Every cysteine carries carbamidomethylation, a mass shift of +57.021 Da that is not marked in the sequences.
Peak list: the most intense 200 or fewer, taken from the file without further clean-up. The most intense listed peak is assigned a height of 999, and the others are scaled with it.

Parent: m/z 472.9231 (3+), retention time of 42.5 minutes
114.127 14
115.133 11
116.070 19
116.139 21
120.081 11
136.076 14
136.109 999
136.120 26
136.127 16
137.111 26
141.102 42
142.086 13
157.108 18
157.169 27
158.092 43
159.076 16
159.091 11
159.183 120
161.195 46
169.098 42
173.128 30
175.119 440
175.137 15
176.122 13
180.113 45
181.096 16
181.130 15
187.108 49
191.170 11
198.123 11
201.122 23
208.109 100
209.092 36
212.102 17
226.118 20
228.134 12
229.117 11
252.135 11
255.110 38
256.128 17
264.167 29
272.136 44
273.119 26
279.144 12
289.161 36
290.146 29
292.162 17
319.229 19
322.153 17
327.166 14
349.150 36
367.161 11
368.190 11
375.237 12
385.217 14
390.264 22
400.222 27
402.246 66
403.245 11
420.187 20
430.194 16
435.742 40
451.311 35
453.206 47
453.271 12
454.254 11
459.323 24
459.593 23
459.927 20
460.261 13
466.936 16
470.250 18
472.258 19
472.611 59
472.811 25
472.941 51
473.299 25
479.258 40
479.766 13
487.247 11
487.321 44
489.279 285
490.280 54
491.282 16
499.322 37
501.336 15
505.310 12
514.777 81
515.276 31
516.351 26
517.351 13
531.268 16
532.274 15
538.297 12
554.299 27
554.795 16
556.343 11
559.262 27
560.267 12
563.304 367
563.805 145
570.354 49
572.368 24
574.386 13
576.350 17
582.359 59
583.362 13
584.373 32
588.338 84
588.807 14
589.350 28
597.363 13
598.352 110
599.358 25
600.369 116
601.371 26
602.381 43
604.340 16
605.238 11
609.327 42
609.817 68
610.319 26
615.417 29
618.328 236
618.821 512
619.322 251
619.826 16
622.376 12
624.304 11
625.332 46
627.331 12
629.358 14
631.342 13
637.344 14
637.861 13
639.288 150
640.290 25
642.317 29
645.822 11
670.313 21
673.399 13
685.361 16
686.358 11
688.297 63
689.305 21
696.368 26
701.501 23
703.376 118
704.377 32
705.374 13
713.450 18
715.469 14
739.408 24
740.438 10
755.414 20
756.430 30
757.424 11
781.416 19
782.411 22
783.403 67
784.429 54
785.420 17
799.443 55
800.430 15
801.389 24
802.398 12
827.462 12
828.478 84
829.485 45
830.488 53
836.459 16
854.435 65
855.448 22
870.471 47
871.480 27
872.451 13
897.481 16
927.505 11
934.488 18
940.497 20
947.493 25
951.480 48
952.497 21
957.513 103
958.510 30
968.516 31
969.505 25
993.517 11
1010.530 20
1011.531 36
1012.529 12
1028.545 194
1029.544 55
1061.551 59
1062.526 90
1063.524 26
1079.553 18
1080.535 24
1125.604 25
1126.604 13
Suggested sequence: (me2+4)-MQPASAK(me2+4)WYDR (confidence 90%)
Modifications: a deuterated dimethyl label on the N-terminus and a deuterated dimethyl label on K7; Molecular formula: C64H89[2H]8N17O17S; Precursor mass error: +0.2 ppm; Matched intensity: 52%; Backbone bonds with an ion: 10 of 10; From protein: Prostaglandin E synthase 3 (Ptges3, Q9R0Q7); Position in protein: 1-11; Protein's organism: Mus musculus; Neutral mass: 1415.747 Da; Order not shown by the fragments: none
Identified fragments: 175.119 -> y1, 290.146 -> y2, 453.206 -> y3, 639.288 -> y4, 799.443 -> y5, 400.222 -> y5²⁺, 870.471 -> y6, 435.742 -> y6²⁺, 957.513 -> y7, 479.258 -> y7²⁺, 1028.545 -> y8, 514.777 -> y8²⁺, 1125.604 -> y9, 563.304 -> y9²⁺, 627.331 -> y10²⁺, 292.162 -> b2, 618.328 -> b6, 157.108 -> y1-H2O, 158.092 -> y1-NH3, 272.136 -> y2-H2O, 273.119 -> y2-NH3, 782.411 -> y5-NH3, 940.497 -> y7-NH3, 470.250 -> y7-H2O²⁺, 1010.530 -> y8-H2O, 1011.531 -> y8-NH3, 554.299 -> y9-H2O²⁺, 618.821 -> y10-NH3²⁺, 136.109 -> a1, 264.167 -> a2, 141.102 -> internal PA-CO, 159.076 -> internal AS, 169.098 -> internal PA, 198.123 -> internal QP-CO, 226.118 -> internal QP, 256.128 -> internal PAS, 319.229 -> internal SAK(me2+4), 327.166 -> internal PASA, 390.264 -> internal ASAK(me2+4), 487.321 -> internal PASAK(me2+4), 505.310 -> internal SAK(me2+4)W, 625.332 -> internal K(me2+4)WYD, 673.399 -> internal PASAK(me2+4)W, 136.076 -> Imm-Y, 159.091 -> Imm-W, 137.111 -> a1 iso1, 176.122 -> y1 iso1, 515.276 -> y8²⁺ iso1, 554.795 -> y9-H2O²⁺ iso1, 563.805 -> y9²⁺ iso1, 619.322 -> y10-NH3²⁺ iso1, 619.826 -> y10-NH3²⁺ iso2, 640.290 -> y4 iso1, 871.480 -> y6 iso1, 958.510 -> y7 iso1, 1012.529 -> y8-NH3 iso1, 1029.544 -> y8 iso1, 1126.604 -> y9 iso1

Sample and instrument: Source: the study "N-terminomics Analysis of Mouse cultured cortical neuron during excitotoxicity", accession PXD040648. The sample is from Mus musculus. The sample: strain: C57BL/6; material: primary cortical neurons (embryonic, 7 days in vitro); medium: neurobasal medium with B27; extract: N-terminal peptide enrichment (TAILS); fraction: fraction 1. Digestion: trypsin. Instrument: LTQ Orbitrap; fragmentation: HCD.